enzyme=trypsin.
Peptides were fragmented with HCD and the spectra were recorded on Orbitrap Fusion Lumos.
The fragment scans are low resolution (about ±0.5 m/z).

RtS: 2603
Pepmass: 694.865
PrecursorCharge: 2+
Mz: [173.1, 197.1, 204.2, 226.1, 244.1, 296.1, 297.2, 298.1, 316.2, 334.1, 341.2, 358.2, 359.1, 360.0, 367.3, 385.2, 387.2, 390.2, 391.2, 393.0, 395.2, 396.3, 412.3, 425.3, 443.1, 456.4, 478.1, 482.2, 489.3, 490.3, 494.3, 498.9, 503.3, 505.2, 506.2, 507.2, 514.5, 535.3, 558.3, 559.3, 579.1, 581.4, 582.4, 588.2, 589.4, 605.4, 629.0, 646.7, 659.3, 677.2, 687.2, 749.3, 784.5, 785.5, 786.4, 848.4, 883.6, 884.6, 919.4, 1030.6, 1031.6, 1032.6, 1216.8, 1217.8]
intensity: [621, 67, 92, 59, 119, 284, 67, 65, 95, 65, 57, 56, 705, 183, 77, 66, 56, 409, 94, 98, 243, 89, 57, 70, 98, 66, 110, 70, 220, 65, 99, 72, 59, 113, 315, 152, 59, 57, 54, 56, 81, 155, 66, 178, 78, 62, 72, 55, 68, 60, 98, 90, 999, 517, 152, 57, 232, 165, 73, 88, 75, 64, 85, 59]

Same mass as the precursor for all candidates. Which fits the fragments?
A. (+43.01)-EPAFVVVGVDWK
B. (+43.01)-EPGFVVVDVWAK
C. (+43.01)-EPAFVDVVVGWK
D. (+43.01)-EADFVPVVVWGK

Candidate D: (+43.01)-EADFVPVVVWGK.

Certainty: 90%
Ion assignments: 784.5 y7; 359.1 b3; 173.1 b1; 785.5 y7+i; 390.2 y3; 506.2 b4; 883.6 y8; 489.3 y4; 360.0 b3+i; 588.2 y5 or b5-NH3; 884.6 y8+i; 244.1 b2; 478.1 a4; 393.0 y7^2; 391.2 y3+i; 204.2 y2; 1030.6 y9; 1216.8 y11; 490.3 y4+i; 605.4 b5; 226.1 b2-H2O; 1217.8 y11+i; 341.2 b3-H2O